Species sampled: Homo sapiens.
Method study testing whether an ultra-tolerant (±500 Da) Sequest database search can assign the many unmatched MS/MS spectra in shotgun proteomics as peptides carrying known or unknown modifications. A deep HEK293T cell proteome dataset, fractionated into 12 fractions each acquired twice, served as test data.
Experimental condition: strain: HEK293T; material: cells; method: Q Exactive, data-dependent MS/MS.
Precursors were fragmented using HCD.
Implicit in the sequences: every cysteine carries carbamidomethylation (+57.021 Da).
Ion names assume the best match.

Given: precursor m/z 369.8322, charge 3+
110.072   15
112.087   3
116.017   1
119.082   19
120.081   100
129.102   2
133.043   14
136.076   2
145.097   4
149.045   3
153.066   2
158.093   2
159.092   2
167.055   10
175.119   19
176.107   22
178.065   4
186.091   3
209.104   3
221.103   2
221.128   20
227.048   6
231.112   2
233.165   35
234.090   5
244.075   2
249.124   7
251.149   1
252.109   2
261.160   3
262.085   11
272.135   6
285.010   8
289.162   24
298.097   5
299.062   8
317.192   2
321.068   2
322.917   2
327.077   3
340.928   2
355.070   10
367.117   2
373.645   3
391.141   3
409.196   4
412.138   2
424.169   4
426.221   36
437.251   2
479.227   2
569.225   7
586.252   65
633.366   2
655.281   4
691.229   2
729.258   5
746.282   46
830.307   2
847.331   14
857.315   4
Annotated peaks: 175.119: y1, 289.162: y2, 426.221: y3, 586.252: y4, 746.282: y5, 373.645: y5^2, 847.331: y6, 424.169: y6^2, 261.160: b2, 158.093: y1-NH3, 272.135: y2-NH3, 409.196: y3-NH3, 569.225: y4-NH3, 729.258: y5-NH3, 830.307: y6-NH3, 233.165: a2, 221.128: internal-FT-CO, 231.112: internal-FT-H2O, 234.090: internal-TC-CO, 244.075: internal-TC-H2O, 249.124: internal-FT, 252.109: internal-HN, 262.085: internal-TC, 298.097: internal-CH, 321.068: internal-CC, 412.138: internal-CHN, 110.072: imm(H), 112.087: imm(R-NH3), 120.081: imm(F), 133.043: imm(C(cam))
Interpretation: LFTCCHNR
Confidence in the match: confident, 99%
Modified residues: only the fixed ones | Chemical formula: C45H70N16O13S2 | Monoisotopic mass: 1106.4750 Da | Protein match: 5'(3')-deoxyribonucleotidase, cytosolic type (NT5C, Q8TCD5)